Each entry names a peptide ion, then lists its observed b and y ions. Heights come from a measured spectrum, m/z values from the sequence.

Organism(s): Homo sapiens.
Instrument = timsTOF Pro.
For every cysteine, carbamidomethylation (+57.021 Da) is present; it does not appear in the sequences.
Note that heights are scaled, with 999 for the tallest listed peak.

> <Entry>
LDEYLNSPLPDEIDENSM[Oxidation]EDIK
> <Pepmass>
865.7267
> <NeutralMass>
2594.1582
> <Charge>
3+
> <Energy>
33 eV
#ProductMz	relative abundance	ion
260.197	236	y2
426.692	396	y7++
521.224	533	b4
548.727	495	y9++
605.269	316	y10++
634.308	782	b5
738.334	259	y6
748.351	61	b6
775.830	320	y13++
835.383	542	b7
852.377	330	y7
880.898	400	y15++
924.414	999	y16++
932.436	302	b8
981.419	594	y8
981.436	226	y17++
1045.520	254	b9
1096.446	259	y9
1209.530	259	y10
$$$$

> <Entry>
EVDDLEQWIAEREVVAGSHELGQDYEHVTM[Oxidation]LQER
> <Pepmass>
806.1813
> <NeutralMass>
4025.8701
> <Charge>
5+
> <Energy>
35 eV
#ProductMz	relative abundance	ion
304.162	407	y2
459.172	592	b4
579.782	500	y9++
793.387	518	y6
807.376	999	b13++
892.456	814	y7
$$$$

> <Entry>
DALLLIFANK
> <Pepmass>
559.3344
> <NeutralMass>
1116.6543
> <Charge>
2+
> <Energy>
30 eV
#ProductMz	relative abundance	ion
261.156	517	y2
300.155	999	b3
332.193	611	y3
413.239	726	b4
479.261	840	y4
526.324	318	b5
592.345	805	y5
639.408	447	b6
705.429	765	y6
818.513	437	y7
857.513	393	b8
931.598	447	y8
1002.635	318	y9
$$$$

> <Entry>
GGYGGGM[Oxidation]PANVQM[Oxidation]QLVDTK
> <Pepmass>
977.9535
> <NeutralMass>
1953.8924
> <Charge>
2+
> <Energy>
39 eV
#ProductMz	relative abundance	ion
248.160	545	y2
363.187	605	y3
462.256	539	y4
596.213	702	b7
764.303	454	b9
878.346	569	b10
977.415	999	b11
978.492	254	y8
1191.604	497	y10
1252.509	297	b13
1359.694	315	y12
$$$$

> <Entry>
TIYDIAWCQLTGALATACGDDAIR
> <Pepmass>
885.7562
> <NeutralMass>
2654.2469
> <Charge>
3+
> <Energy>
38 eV
#ProductMz	relative abundance	ion
288.203	999	y2
489.719	902	y9++
493.229	460	b4
606.313	153	b5
646.315	670	y6
677.350	556	b6
806.346	710	y7
816.904	51	y16++
863.430	409	b7
877.383	465	y8
978.431	114	y9
1025.478	579	y19++
1049.468	687	y10
1162.552	460	y11
$$$$

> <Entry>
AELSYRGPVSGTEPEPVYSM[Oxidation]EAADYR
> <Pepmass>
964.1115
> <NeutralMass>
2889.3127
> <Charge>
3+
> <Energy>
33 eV
#ProductMz	relative abundance	ion
338.182	465	y2
524.246	633	y4
595.283	523	y5
659.293	627	y11++
674.331	296	b13++
720.367	244	b6
722.857	755	b14++
724.326	459	y6
772.340	610	y13++
787.378	296	b15++
835.905	436	b16++
885.439	999	b17++
915.896	807	y16++
958.393	302	y8
959.412	244	y17++
966.971	598	b18++
973.510	761	b9
1010.487	157	b19++
1060.542	296	b10
1117.564	314	b11
1121.457	145	y9
1218.611	470	b12
1277.076	575	b24++
1317.578	302	y11
1347.654	383	b13
$$$$

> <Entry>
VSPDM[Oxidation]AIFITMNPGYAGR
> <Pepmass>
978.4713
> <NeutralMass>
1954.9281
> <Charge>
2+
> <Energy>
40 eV
#ProductMz	relative abundance	ion
303.178	999	y3
523.262	285	y5
546.223	415	b5
617.260	539	b6
620.315	856	y6
730.344	578	b7
734.358	454	y7
865.398	441	y8
877.412	616	b8
966.446	655	y9
1079.530	402	y10
1091.544	350	b10
1226.599	311	y11
1336.628	149	b12
$$$$

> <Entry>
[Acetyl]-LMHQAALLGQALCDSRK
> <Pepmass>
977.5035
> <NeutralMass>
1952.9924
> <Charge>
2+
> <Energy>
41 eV
#ProductMz	relative abundance	ion
505.273	379	y4
665.304	296	y5
977.483	999	y8
977.524	523	b9
1176.619	281	b11
1289.703	184	b12
$$$$

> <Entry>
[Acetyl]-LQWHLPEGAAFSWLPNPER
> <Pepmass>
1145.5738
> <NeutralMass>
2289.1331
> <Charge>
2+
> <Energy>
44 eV
#ProductMz	relative abundance	ion
401.214	999	y3
470.240	368	b3
720.383	509	b5
946.478	584	b7
1145.574	867	y9
$$$$

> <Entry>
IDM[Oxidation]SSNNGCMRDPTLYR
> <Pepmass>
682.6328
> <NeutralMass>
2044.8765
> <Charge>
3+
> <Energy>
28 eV
#ProductMz	relative abundance	ion
376.154	316	b3
649.367	259	y5
691.819	467	y11++
699.266	533	b12++
778.304	151	b7
792.356	410	y13++
835.872	306	y14++
909.390	999	y15++
936.390	613	b16++
966.904	721	y16++
$$$$